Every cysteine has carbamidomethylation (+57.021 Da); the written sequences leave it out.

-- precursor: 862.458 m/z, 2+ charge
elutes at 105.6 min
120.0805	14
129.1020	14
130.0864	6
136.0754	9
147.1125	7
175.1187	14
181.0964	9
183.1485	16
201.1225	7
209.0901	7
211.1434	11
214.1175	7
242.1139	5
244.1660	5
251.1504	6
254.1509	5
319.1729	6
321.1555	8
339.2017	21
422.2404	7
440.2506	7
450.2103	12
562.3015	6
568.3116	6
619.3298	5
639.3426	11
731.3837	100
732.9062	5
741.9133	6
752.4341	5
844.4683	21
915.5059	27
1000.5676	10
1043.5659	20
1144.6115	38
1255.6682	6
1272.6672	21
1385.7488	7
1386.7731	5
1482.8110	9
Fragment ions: 175.1187 (y1), 183.1485 (PI-CO internal), 211.1434 (PI internal), 214.1175 (a2), 242.1139 (b2), 319.1729 (y3), 321.1555 (b3-H2O), 339.2017 (PIQ internal), 440.2506 (TPIQ internal), 450.2103 (y4), 562.3015 (b5-H2O), 568.3116 (PIQTQ internal), 639.3426 (PIQTQA internal), 731.3837 (y7), 732.9062 (y14-H2O++), 741.9133 (y14++), 844.4683 (y8), 915.5059 (y9), 1043.5659 (y10), 1144.6115 (y11), 1272.6672 (y12), 1385.7488 (y13), 1482.8110 (y14)
Likeliest peptide: [+43.0058]-PTPIQTQAIPAIMSGR [0.99]
Formula: C74H126N22O23S | Monoisotopic mass: 1722.9087 Da | Source protein: Probable ATP-dependent RNA helicase DDX46 (DDX46, Q7L014) | Organism: Homo sapiens | Residues whose order the peaks leave open: P1-T2, P10-I12, S14-G15

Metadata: Material from Homo sapiens was analysed. The sample: run type: fraction series; strain: HEK293; material: cells; dose: 1 mg peptide; fraction: 04. The protein sample was treated with trypsin for digestion. Method used for fragmentation: HCD.